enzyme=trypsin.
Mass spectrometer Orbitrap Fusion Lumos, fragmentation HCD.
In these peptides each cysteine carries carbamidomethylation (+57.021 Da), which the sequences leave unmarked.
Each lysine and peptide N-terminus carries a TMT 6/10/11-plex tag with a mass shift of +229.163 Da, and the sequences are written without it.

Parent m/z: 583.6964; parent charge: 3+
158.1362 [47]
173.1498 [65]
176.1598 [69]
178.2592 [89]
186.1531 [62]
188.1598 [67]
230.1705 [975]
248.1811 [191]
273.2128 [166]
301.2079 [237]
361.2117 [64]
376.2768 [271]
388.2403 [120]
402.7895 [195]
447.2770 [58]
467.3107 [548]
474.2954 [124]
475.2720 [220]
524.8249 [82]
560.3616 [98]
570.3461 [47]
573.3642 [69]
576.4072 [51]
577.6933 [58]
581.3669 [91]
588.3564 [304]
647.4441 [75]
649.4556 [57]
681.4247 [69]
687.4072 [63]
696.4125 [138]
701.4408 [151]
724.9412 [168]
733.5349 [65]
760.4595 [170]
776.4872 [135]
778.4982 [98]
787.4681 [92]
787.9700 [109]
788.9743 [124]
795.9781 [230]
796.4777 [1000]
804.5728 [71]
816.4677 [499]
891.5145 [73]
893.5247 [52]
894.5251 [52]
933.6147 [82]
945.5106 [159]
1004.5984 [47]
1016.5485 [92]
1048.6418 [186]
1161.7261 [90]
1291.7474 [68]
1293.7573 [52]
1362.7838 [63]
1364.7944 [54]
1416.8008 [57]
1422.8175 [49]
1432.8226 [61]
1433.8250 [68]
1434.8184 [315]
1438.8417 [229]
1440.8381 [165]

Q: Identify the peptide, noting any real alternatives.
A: ASSLIDEAKK (0.99)

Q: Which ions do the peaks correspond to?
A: 230.17 -> cleaved tag; 273.21 -> a(1); 301.21 -> b(1); 376.28 -> y(1); 388.24 -> b(2); 402.79 -> y(3)^2; 447.28 -> a(3); 467.31 -> y(4)^2; 475.27 -> b(3); 524.82 -> y(5)^2; 560.36 -> a(4); 570.35 -> b(4)-H2O; 577.69 -> p-H2O^3; 581.37 -> y(6)^2; 588.36 -> b(4); 681.42 -> y(8)^2; 687.41 -> b(9)^2; 701.44 -> b(5); 724.94 -> y(9)^2; 733.53 -> y(2); 804.57 -> y(3); 816.47 -> b(6); 933.61 -> y(4); 945.51 -> b(7); 1016.55 -> b(8); 1048.64 -> y(5); 1161.73 -> y(6)